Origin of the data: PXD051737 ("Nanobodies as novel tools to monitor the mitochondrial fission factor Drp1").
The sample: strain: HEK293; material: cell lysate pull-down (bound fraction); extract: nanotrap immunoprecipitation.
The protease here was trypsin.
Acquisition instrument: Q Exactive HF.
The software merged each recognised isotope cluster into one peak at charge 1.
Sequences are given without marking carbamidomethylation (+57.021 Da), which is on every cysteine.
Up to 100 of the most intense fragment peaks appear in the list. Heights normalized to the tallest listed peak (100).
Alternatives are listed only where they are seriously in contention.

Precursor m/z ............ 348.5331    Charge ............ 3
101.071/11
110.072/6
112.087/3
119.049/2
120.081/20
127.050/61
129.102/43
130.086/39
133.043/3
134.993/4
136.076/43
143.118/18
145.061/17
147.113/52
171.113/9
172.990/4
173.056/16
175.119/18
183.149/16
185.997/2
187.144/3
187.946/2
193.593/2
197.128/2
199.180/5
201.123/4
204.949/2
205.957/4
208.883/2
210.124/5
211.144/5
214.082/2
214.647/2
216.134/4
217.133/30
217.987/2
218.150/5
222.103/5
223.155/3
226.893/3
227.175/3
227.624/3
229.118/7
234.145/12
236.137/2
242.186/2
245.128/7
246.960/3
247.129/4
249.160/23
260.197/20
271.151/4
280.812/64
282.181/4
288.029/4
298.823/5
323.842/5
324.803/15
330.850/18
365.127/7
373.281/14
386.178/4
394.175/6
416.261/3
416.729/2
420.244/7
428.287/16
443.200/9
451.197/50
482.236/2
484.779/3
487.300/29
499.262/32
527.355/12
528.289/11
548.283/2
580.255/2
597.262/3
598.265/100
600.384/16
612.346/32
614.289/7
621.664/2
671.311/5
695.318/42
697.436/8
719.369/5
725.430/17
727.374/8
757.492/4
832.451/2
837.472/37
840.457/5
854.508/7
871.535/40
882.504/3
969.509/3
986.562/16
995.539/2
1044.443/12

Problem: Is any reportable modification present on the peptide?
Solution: Negative.

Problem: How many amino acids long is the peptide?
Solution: The peptide has 9 residues.

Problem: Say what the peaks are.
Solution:
| m/z | ion |
|---|---|
| 147.113 | y1 |
| 129.102 | y1-H2O |
| 871.535 | y7 |
| 130.086 | y1-NH3 |
| 260.197 | y2 |
| 145.061 | a2 |
| 173.056 | b2 |
| 986.562 | y8 |
| 373.281 | y3 |
| 443.200 | b4 |
| 854.508 | y7-NH3 |
| 671.311 | b6 |
| 222.103 | b4 2+ |
| 757.492 | y6 |
| 112.087 | imm R-NH3 |
| 187.144 | y3 2+ |
| 484.779 | y8-H2O 2+ |
| 242.186 | y2-H2O |

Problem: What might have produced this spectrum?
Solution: GDNRLDLLK, confident, 99%

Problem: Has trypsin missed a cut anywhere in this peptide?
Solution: The sequence shows 1: after R4.

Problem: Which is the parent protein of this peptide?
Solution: Isoleucine--tRNA ligase, cytoplasmic (IARS1, P41252), residues 1105 to 1113.